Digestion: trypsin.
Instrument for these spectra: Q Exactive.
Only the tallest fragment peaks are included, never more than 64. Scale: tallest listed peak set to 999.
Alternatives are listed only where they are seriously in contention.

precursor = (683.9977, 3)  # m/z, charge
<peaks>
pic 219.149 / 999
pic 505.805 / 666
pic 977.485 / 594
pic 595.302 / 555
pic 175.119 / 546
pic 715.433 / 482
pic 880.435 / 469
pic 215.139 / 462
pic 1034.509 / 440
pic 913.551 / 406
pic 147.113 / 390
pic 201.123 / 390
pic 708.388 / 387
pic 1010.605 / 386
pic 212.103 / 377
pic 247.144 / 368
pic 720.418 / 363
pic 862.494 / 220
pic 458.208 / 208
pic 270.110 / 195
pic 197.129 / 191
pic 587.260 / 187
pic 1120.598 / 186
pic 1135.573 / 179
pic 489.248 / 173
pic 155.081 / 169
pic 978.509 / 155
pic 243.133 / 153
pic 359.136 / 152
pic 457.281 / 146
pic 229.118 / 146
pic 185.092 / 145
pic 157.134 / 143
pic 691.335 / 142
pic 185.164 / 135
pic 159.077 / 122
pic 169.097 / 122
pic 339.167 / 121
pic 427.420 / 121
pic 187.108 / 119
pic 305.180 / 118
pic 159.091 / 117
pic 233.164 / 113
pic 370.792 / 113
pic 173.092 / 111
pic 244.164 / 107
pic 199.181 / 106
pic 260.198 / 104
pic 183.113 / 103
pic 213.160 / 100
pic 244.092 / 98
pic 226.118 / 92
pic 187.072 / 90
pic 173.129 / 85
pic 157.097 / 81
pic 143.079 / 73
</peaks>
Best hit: IDPNM(ox)VTQTGPGDLFIC(cam)R
P(correct): 0.99
Modifications: oxidation on M5 and carbamidomethylation on C17 | Elemental formula: C87H140N24O29S2 | Calculated mass: 2048.9659 Da | Share of listed intensity explained: 36% | Cleavages seen: 8 of 17 | Neutral mass: 2048.971 Da
Peak assignments: y8 at 977.485, y4 at 595.302, y1 at 175.119, y7 at 880.435, y9 at 1034.509, a2 at 201.123, y5 at 708.388, internal GPG at 212.103, internal PNM(ox)V at 458.208, internal PGD at 270.110, y10 at 1135.573, y8²⁺ at 489.248, internal PNM(ox) at 359.136, b2 at 229.118